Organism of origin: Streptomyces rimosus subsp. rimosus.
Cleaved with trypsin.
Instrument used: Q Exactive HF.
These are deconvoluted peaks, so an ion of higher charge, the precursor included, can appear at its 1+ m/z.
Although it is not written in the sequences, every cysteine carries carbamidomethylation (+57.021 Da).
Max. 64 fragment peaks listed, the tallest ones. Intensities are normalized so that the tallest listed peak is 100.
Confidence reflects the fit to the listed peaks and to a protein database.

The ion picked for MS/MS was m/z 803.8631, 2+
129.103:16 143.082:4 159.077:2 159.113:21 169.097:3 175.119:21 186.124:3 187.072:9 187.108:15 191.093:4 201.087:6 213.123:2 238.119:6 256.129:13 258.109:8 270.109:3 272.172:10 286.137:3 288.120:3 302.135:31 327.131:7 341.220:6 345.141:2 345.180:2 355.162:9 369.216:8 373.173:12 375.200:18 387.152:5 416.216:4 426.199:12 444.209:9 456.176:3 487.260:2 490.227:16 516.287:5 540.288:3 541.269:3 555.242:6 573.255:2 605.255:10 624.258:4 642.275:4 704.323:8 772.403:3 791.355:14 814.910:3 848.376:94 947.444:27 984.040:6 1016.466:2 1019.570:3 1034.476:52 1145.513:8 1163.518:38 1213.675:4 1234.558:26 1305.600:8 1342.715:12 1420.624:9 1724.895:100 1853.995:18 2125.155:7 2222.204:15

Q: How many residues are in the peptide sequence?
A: 16 residues.

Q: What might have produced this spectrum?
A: SVDAAESVGSVDDAER (0.99)

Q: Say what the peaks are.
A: 143.082 [internal AA], 159.077 [internal DA-28], 159.113 [a2], 169.097 [b2-18], 175.119 [y1], 187.072 [internal DA], 187.108 [b2], 201.087 [internal AE], 258.109 [internal DAA], 270.109 [internal AES-18], 288.120 [internal AES], 302.135 [b3], 345.180 [a4], 355.162 [b4-18], 373.173 [b4], 375.200 [y3], 387.152 [internal DAAE], 416.216 [a5], 426.199 [b5-18], 444.209 [b5], 490.227 [y4], 555.242 [b6-18], 573.255 [b6], 605.255 [y5], 642.275 [b7-18], 704.323 [y6], 791.355 [y7], 848.376 [y8], 947.444 [y9], 1016.466 [y10-18], 1034.476 [y10], 1145.513 [y11-18], 1163.518 [y11], 1234.558 [y12], 1305.600 [y13], 1420.624 [y14]

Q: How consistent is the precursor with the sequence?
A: The m/z should be 803.8632 in theory, so the error is -0.1 ppm.

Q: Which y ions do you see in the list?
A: y1, y3, y4, y5, y6, y7, y8, y9, y10, y11, y12, y13 and y14.